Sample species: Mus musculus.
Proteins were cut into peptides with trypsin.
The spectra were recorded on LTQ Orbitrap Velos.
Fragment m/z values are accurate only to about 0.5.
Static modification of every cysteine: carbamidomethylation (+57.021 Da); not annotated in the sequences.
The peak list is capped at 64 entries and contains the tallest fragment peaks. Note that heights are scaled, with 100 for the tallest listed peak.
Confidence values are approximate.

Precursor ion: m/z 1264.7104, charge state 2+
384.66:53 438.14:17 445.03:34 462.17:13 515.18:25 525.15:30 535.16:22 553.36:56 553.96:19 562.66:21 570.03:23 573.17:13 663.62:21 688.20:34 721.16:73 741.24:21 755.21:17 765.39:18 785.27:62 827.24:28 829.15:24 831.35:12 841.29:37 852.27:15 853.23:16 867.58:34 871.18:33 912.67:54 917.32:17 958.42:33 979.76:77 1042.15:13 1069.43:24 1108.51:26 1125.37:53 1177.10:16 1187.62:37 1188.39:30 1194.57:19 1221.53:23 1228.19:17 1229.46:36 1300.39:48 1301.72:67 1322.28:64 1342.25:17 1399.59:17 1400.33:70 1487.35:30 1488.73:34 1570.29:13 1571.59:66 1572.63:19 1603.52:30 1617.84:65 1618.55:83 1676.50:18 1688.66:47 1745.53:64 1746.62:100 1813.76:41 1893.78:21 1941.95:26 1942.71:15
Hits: {"VQVYPPVGAMSVLTQLQESLLKK": "highly likely"}
Mods: none
Share of listed intensity explained: 22%
Cleavages seen: 9 of 22
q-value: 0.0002
Species: Mus musculus
Measured neutral mass: 2527.406 Da
Order taken from the database: V1-P5, P6-V7, T14-Q15, L16-K23
Ions assigned: 462.17 a4 | 570.03 b5-NH3 | 755.21 a7 | 765.39 b7-H2O | 827.24 y7-H2O | 958.42 y8 | 1042.15 b10 | 1069.43 y9-NH3 | 1187.62 y10 | 1300.39 y11 | 1399.59 y12 | 1617.84 y14 | 1688.66 y15 | 1745.53 y16 | 1941.95 y18